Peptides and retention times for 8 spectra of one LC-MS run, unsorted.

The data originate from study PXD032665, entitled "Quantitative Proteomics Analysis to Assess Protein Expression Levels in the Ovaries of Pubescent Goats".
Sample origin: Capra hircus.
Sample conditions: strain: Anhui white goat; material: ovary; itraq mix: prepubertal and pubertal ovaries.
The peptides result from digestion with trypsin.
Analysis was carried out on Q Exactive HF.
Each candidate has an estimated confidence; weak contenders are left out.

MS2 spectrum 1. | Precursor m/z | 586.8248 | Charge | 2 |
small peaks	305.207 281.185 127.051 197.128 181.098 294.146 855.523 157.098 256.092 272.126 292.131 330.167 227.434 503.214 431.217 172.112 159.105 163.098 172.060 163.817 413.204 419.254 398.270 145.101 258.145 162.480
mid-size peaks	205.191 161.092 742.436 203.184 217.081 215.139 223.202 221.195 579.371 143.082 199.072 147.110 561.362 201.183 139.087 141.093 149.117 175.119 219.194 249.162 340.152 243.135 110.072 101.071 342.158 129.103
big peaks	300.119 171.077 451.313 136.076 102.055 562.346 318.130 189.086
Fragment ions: 451.313 y(1) | 579.371 y(2) | 742.436 y(3) | 855.523 y(4) | 189.086 b(2) | 318.130 b(3) | 431.217 b(4) | 561.362 y(2)-H2O | 562.346 y(2)-NH3 | 171.077 b(2)-H2O | 300.119 b(3)-H2O | 413.204 b(4)-H2O | 161.092 a(2) | 199.072 int SE-H2O | 215.139 int EL-CO | 217.081 int SE | 243.135 int EL | 292.131 int YQ | 330.167 int SEL | 101.071 imm(Q) | 102.055 imm(E) | 136.076 imm(Y)
Candidate peptides: {"TSELYQK[iTRAQ8plex]": "95%"}
Eluted at 25.7 min

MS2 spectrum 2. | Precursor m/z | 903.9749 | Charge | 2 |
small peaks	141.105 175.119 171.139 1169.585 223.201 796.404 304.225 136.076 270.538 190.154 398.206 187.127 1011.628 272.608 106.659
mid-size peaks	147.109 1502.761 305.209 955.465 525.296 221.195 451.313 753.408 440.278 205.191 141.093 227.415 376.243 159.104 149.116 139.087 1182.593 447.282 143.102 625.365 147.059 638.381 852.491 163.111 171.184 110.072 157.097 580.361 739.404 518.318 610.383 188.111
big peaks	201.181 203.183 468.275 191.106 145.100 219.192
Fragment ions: 451.313 y(1) | 625.365 y(2) | 739.404 y(3) | 852.491 y(4) | 1169.585 y(7) | 468.275 b(1) | 525.296 b(2) | 638.381 b(3) | 753.408 b(4) | 955.465 b(6) | 1182.593 b(8) | 440.278 a(1) | 610.383 a(3) | 136.076 imm(Y)
Candidate peptides: {"[iTRAQ8plex]-YGLDSDLNC[Propionamide]K[iTRAQ8plex]": "90%"}
Eluted at 35.5 min

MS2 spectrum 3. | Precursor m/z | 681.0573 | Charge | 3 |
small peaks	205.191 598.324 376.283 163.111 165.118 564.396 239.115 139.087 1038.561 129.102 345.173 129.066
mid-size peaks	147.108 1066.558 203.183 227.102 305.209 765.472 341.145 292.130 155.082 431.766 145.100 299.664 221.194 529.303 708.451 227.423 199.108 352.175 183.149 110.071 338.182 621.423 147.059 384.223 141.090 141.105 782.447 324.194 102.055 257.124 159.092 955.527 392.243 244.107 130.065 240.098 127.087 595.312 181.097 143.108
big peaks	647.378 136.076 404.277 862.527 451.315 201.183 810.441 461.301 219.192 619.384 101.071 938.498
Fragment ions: 451.315 y(1) | 564.396 y(2) | 621.423 y(3) | 708.451 y(4) | 765.472 y(5) | 862.527 y(6) | 431.766 y(6)^2 | 404.277 b(1) | 461.301 b(2) | 647.378 b(3) | 810.441 b(4) | 938.498 b(5) | 1066.558 b(6) | 376.283 a(1) | 619.384 a(3) | 782.447 a(4) | 1038.561 a(6) | 127.087 int PG-CO | 155.082 int PG | 244.107 int GW | 257.124 int QQ | 292.130 int YQ | 101.071 imm(Q) | 136.076 imm(Y) | 159.092 imm(W) | 305.209 whole tag
Candidate peptides: {"[iTRAQ8plex]-VGWYQQLPGSGLK[iTRAQ8plex]": "99%"}
Eluted at 47.3 min

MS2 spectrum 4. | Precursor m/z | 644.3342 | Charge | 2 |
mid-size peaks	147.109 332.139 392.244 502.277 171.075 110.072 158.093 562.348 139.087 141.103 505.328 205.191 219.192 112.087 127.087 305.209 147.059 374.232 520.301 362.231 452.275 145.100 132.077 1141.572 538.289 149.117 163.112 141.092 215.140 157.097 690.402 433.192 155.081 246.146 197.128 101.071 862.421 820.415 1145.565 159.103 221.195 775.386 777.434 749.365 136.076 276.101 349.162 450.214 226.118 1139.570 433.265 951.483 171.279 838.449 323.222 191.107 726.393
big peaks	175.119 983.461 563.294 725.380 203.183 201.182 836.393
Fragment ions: 175.119 y(1) | 349.162 y(2) | 450.214 y(3) | 563.294 y(4) | 749.365 y(6) | 836.393 y(7) | 452.275 b(1) | 725.380 b(4) | 838.449 b(5) | 158.093 y(1)-NH3 | 332.139 y(2)-NH3 | 433.192 y(3)-NH3 | 112.087 imm(R-NH3)
Candidate peptides: {"[iTRAQ8plex]-FSADLTC[Propionamide]R": "90%"}
Eluted at 36.1 min

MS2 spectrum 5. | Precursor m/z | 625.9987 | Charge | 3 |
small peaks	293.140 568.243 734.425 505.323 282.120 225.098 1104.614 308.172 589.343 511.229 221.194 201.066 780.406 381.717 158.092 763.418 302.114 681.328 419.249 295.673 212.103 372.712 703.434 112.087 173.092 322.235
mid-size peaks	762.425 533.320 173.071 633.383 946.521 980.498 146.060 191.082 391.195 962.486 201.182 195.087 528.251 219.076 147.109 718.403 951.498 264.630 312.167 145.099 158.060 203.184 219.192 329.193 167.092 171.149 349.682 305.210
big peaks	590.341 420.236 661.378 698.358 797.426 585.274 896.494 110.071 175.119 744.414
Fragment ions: 175.119 y(1) | 391.195 y(3) | 528.251 y(4) | 264.630 y(4)^2 | 585.274 y(5) | 293.140 y(5)^2 | 698.358 y(6) | 349.682 y(6)^2 | 797.426 y(7) | 896.494 y(8) | 420.236 b(1) | 533.320 b(2) | 590.341 b(3) | 661.378 b(4) | 762.425 b(5) | 980.498 b(6) | 158.092 y(1)-NH3 | 511.229 y(4)-NH3 | 568.243 y(5)-NH3 | 681.328 y(6)-NH3 | 780.406 y(7)-NH3 | 744.414 b(5)-H2O | 962.486 b(6)-H2O | 505.323 a(2) | 633.383 a(4) | 167.092 int GH-CO | 173.092 int AT | 195.087 int GH | 225.098 int HS | 282.120 int GHS | 308.172 int LGH | 110.071 imm(H) | 112.087 imm(R-NH3) | 305.210 whole tag
Candidate peptides: {"[iTRAQ8plex]-DLGATW[Dioxidation]VVLGHSER": "90%"}
Eluted at 40.5 min

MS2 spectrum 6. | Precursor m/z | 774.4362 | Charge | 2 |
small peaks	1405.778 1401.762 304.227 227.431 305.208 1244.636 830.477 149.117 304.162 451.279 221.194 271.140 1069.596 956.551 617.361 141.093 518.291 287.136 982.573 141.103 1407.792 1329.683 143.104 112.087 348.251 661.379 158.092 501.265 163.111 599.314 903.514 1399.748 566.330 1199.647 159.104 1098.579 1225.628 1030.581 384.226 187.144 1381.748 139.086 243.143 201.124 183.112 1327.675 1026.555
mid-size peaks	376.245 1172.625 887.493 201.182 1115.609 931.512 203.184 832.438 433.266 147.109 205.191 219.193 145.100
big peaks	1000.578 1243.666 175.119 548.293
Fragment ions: 175.119 y(1) | 304.162 y(2) | 518.291 y(4) | 617.361 y(5) | 830.477 y(8) | 887.493 y(9) | 1000.578 y(10) | 1115.609 y(11) | 1172.625 y(12) | 376.245 b(1) | 433.266 b(2) | 548.293 b(3) | 661.379 b(4) | 832.438 b(7) | 931.512 b(8) | 1030.581 b(9) | 158.092 y(1)-NH3 | 287.136 y(2)-NH3 | 501.265 y(4)-NH3 | 982.573 y(10)-H2O | 1098.579 y(11)-NH3 | 348.251 a(1) | 903.514 a(8) | 183.112 int VT-H2O | 201.124 int VT | 271.140 int GGGV | 112.087 imm(R-NH3)
Candidate peptides: {"[iTRAQ8plex]-AGN[Deamidated]LGGGVVTIER": "99%"}
Eluted at 39.0 min

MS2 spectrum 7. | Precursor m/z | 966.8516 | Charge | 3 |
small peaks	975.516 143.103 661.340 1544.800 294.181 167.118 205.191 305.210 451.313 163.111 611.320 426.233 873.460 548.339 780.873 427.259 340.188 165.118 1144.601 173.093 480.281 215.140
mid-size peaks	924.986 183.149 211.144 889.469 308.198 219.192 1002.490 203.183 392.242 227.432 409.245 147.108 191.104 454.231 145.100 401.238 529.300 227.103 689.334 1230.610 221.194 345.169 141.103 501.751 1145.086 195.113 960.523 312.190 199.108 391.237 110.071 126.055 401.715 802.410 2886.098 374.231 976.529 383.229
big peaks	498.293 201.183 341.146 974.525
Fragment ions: 191.104 y(2) | 401.238 y(4) | 498.293 y(5) | 392.242 b(1) | 529.300 b(2) | 689.334 b(3) | 345.169 b(3)^2 | 802.410 b(4) | 401.715 b(4)^2 | 873.460 b(5) | 1002.490 b(6) | 501.751 b(6)^2 | 1230.610 b(8) | 889.469 b(10)^2 | 924.986 b(11)^2 | 974.525 b(12)^2 | 1144.601 b(15)^2 | 173.093 y(2)-H2O | 383.229 y(4)-H2O | 480.281 y(5)-H2O | 661.340 a(3) | 167.118 int PP-CO | 183.149 int LP-CO | 195.113 int PP | 199.108 int PE-CO | 211.144 int LP | 215.140 int LT | 227.103 int PE | 294.181 int PLT-H2O | 308.198 int LPP | 312.190 int PLT | 341.146 int PEN | 409.245 int PPLT | 454.231 int PENL | 110.071 imm(H) | 305.210 whole tag
Candidate peptides: {"[iTRAQ8plex]-SHC[Carbamidomethyl]IAEIDK[iTRAQ8plex]DAVPENLPPLTA": "99%"}
Eluted at 46.9 min

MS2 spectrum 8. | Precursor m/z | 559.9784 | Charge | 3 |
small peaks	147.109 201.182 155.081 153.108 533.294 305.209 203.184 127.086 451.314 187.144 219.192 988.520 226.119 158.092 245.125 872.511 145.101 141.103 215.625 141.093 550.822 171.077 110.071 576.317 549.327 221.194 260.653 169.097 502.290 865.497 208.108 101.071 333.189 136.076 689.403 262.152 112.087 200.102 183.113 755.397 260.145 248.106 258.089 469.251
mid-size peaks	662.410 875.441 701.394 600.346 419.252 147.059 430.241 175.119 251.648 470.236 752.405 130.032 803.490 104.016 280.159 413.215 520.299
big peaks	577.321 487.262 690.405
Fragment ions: 175.119 y(1) | 262.152 y(2) | 333.189 y(3) | 430.241 y(4) | 215.625 y(4)^2 | 487.262 y(5) | 600.346 y(6) | 701.394 y(7) | 875.441 y(8) | 988.520 y(9) | 419.252 b(1) | 520.299 b(2) | 577.321 b(3) | 690.405 b(4) | 803.490 b(5) | 158.092 y(1)-NH3 | 245.125 y(2)-NH3 | 413.215 y(4)-NH3 | 469.251 y(5)-H2O | 470.236 y(5)-NH3 | 502.290 b(2)-H2O | 549.327 a(3) | 662.410 a(4) | 127.086 int GP-CO | 141.103 int PA-CO | 155.081 int GP | 169.097 int PA | 226.119 int GPA | 112.087 imm(R-NH3)
Candidate peptides: {"[iTRAQ8plex]-NTGIIC[Propionamide]TIGPASR": "90%"}
Eluted at 37.9 min